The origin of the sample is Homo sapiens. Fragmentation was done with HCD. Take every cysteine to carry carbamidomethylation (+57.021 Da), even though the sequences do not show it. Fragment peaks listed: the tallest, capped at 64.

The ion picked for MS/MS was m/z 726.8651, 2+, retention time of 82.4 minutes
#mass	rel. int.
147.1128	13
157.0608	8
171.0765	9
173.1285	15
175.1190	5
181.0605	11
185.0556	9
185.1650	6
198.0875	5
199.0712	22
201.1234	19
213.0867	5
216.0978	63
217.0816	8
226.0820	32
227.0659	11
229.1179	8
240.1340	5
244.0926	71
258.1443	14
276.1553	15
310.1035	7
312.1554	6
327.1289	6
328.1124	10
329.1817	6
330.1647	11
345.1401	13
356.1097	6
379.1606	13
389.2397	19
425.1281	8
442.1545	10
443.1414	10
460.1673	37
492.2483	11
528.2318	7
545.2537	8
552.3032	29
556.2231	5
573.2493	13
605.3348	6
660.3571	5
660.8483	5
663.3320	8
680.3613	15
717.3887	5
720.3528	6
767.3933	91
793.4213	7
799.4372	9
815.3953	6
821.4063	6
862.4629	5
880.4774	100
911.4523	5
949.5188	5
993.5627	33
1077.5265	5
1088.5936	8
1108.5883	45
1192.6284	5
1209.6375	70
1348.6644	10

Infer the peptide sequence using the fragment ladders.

Charge 2+ and m/z 726.8651 put the neutral mass of the precursor at 1451.716 Da.

The y series goes from the C-terminus, and its starting value is water plus a proton (19.018):
y1 147.1128: +128.0950 = K
y2 276.1553: +129.0425 = E
y3 389.2397: +113.0844 = L/I
y4 552.3032: +163.0635 = Y
y5 680.3613: +128.0581 = Q
y6 767.3933: +87.0320 = S
y7 880.4774: +113.0841 = L/I
y8 993.5627: +113.0853 = L/I
y9 1108.5883: +115.0256 = D
y10 1209.6375: +101.0492 = T
From the last y ion up to MH+: 243.09 = possibly D + Q, or E + N, or G + W (order not shown)

Start at 1.007 (a proton) and follow the b series from the N-terminus:
b2 244.0926: +243.0853 = possibly D + Q, or E + N, or G + W (order not shown)
b3 345.1401: +101.0475 = T
b4 460.1673: +115.0272 = D
b5 573.2493: +113.0820 = L/I

Reading, N- to C-terminus: <243.0853>TDLLSQYLEK (unresolved stretches are given as masses). L = Leu or Ile.

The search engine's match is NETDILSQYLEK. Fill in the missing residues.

243.0853 Da is NE, whose residues add up to 243.086.
The whole peptide comes to 1451.714 Da, against 1451.716 measured.

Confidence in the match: 99%
Peak labels:
m/z 147.1128: y1
m/z 173.1285: internal LS-CO
m/z 199.0712: internal TD-H2O
m/z 201.1234: internal LS
m/z 216.0978: a2
m/z 217.0816: internal TD
m/z 226.0820: b2-H2O
m/z 227.0659: b2-NH3
m/z 229.1179: internal DI
m/z 244.0926: b2
m/z 258.1443: y2-H2O
m/z 276.1553: y2
m/z 312.1554: internal TDI-H2O
m/z 327.1289: b3-H2O
m/z 328.1124: b3-NH3
m/z 329.1817: internal LSQ
m/z 330.1647: internal TDI
m/z 345.1401: b3
m/z 379.1606: internal SQY
m/z 389.2397: y3
m/z 442.1545: b4-H2O
m/z 443.1414: b4-NH3
m/z 460.1673: b4
m/z 492.2483: internal LSQY
m/z 545.2537: a5
m/z 552.3032: y4
m/z 556.2231: b5-NH3
m/z 573.2493: b5
m/z 663.3320: y5-NH3
m/z 680.3613: y5
m/z 767.3933: y6
m/z 862.4629: y7-H2O
m/z 880.4774: y7
m/z 993.5627: y8
m/z 1108.5883: y9
m/z 1209.6375: y10